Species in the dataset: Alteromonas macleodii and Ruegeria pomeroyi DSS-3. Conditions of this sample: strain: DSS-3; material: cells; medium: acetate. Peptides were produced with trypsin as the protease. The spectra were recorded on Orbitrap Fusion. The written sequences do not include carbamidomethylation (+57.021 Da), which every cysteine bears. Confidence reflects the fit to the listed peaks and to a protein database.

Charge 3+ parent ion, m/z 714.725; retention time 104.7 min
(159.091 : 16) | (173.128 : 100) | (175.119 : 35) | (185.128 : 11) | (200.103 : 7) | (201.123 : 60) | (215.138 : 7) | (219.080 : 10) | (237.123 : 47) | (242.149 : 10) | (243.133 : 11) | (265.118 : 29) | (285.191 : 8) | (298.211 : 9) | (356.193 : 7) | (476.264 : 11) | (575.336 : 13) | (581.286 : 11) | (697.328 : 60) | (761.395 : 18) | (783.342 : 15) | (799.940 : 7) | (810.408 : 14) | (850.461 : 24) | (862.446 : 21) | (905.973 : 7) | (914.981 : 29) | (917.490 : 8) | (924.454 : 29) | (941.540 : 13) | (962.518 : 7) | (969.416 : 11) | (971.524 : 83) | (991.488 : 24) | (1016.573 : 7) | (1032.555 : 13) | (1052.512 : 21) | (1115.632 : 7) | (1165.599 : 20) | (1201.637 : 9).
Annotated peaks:
175.119 → y1 +R
476.264 → y4 +MVA
575.336 → y5 +V
761.395 → y7 +GE
862.446 → y8 +T
991.488 → y9 +E
799.940 → y14(2+)
850.461 → y15(2+) +T
914.981 → y16(2+) +E
971.524 → y17(2+) +L
201.123 → b2 +TV
941.540 → b8
905.973 → y16-H2O(2+)
962.518 → y17-H2O(2+)
173.128 → a2
215.138 → internal TL
243.133 → internal LE
Proposed peptide: TVLETLRQPIETGEVMVAR
Assignment confidence: 99%
Modified residues: none
Calculated monoisotopic mass: 2141.1514 Da
Source protein: Uncharacterized protein YifB (comM, Q5LWE0)
Residues: 308-326
Taxon: Ruegeria pomeroyi
Residues the ladder does not order: T1-V2, L6-Q8, P9-I10, G13-E14, M16-A18
Further peaks fit a co-eluting peptide: TYLQNLPYFDR, charge 2, m/z 715.36; its peaks: b2 265.118, y5 697.328, y7 924.454, y8 1052.512, y9 1165.599